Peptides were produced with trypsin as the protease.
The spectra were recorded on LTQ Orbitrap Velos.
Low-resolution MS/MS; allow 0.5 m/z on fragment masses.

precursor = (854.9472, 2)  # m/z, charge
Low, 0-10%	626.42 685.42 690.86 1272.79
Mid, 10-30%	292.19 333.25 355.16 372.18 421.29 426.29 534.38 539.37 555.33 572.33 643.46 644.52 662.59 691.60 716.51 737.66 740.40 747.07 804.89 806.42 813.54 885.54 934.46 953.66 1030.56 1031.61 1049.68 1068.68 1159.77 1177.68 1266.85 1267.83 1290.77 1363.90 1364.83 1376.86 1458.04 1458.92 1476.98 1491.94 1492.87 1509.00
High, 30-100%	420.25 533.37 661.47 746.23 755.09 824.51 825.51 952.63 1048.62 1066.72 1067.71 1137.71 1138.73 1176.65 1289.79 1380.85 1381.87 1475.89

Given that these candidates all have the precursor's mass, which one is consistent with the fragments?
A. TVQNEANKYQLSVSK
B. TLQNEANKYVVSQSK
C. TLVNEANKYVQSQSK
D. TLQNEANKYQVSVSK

It is A, TVQNEANKYQLSVSK. b and y ions with a match: 22 for A, 3 for B, 3 for C and 7 for D.

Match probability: 99%
Fragment matches: [(824.51, "y7"), (1137.71, "y10"), (420.25, "y4"), (1066.72, "y9"), (755.09, "y13^2+"), (1138.73, "y10 isotope"), (533.37, "y5"), (825.51, "y7 isotope"), (1380.85, "y12"), (1475.89, "b13"), (1176.65, "b10"), (1289.79, "b11"), (952.63, "y8"), (661.47, "y6"), (1067.71, "y9 isotope"), (1048.62, "b9"), (1381.87, "y12 isotope"), (644.52, "y6-17"), (572.33, "b5"), (1266.85, "y11"), (333.25, "y3"), (1267.83, "y11 isotope"), (643.46, "b6 or y6-18"), (1177.68, "b10 isotope"), (953.66, "y8 isotope"), (1476.98, "b13 isotope"), (1030.56, "b9-18"), (1290.77, "b11 isotope"), (426.29, "b4-17"), (740.40, "b7-17"), (421.29, "y4 isotope"), (885.54, "b8"), (555.33, "b5-17"), (1376.86, "b12"), (534.38, "y5 isotope"), (662.59, "y6 isotope"), (690.86, "y12^2+"), (626.42, "b6-17"), (1272.79, "b11-17")]